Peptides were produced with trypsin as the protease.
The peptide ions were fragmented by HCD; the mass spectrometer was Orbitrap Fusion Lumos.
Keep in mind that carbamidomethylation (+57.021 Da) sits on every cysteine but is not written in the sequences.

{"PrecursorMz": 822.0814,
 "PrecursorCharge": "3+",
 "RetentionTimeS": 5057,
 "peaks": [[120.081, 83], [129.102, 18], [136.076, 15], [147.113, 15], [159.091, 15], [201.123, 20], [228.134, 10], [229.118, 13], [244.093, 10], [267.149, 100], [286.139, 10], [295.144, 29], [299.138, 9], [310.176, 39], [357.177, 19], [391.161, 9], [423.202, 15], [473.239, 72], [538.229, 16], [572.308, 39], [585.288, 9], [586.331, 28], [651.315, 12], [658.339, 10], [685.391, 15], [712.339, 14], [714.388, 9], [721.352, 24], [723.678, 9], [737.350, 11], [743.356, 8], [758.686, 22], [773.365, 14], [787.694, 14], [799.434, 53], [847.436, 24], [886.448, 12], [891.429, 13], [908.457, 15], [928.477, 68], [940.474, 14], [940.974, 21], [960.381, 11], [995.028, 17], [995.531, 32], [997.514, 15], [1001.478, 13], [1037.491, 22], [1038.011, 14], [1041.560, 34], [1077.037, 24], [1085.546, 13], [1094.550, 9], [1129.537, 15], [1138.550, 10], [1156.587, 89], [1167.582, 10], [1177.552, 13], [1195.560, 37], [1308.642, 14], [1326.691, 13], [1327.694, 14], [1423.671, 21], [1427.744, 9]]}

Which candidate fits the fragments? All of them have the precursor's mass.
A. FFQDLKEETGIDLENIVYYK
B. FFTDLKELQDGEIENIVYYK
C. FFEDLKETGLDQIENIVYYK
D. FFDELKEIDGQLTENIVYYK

Best fit: A
Matches (b and y ions) = 23 for A, 12 for B, 12 for C and 10 for D.

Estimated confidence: very high, 99%
Annotation: 267.149 (a2) | 1156.587 (y9) | 120.081 (immonium F) | 473.239 (y3) | 928.477 (y7) | 799.434 (y6) | 310.176 (y2) | 572.308 (y4) | 1195.560 (b10) | 1041.560 (y8) | 295.144 (b2) | 1077.037 (y18-NH3++) | 1037.491 (b8) | 1423.671 (b12) | 201.123 (int(DL-CO)) | 357.177 (int(QDL)) | 129.102 (y1-H2O) | 538.229 (b4) | 136.076 (immonium Y) | 147.113 (y1) | 908.457 (b7) | 423.202 (b3) | 685.391 (y5) | 1327.694 (y11 isotope) | 1308.642 (b11) | 712.339 (b12++) | 1177.552 (b10-H2O) | 1085.546 (y18++) | 1326.691 (y11) | 229.118 (int(DL)) | 891.429 (b7-NH3) | 651.315 (b5) | 244.093 (int(QD)) | 228.134 (int(NI)) | 1138.550 (b9) | 286.139 (int(GID)) | 391.161 (int(FQD)) | 1427.744 (y12)